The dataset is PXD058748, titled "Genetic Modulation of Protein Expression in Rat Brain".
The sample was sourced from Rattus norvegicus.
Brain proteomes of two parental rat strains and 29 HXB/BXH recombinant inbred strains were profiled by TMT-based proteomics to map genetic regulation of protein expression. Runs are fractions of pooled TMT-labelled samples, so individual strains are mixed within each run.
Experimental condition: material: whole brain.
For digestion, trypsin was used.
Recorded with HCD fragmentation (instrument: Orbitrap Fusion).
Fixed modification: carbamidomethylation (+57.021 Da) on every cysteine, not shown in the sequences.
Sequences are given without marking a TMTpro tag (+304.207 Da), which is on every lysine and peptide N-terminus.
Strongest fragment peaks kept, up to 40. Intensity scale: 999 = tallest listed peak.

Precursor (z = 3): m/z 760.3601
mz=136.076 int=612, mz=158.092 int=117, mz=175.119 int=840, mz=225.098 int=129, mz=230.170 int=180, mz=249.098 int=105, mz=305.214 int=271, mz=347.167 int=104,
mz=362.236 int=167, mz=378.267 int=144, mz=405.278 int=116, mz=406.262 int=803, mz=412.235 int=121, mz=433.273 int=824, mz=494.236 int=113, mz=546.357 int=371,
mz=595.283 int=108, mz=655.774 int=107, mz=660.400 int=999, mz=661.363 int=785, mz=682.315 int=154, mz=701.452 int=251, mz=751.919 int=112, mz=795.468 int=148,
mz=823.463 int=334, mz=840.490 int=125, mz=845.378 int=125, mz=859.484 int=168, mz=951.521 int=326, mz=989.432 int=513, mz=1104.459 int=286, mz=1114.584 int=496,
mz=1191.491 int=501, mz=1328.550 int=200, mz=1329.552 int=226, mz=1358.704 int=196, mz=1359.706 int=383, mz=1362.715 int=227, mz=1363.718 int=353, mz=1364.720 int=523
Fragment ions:
ion	m/z
y1 +R	175.119
y3 +GD	347.167
y4 +F	494.236
y5 +T	595.283
y6 +S	682.315
y7 +Y	845.378
y9 +GS	989.432
y10 +D	1104.459
y11 +S	1191.491
y12 +H	1328.550
b1 +Q	433.273
b2 +L	546.357
b3 +N	660.400
b4 +Y	823.463
b5 +Q	951.521
y1-NH3	158.092
y12-H2O++	655.774
a1	405.278
a4	795.468
int HS	225.098
imm. Y	136.076
tag ion	305.214
y12 13C	1329.552
Best candidate: QLNYQHSDGSYSTFGDR
Reliability: 99%
Also possible: -
Mods: only the fixed ones
Calculated mass: 2278.0575 Da
Intensity explained: 59%
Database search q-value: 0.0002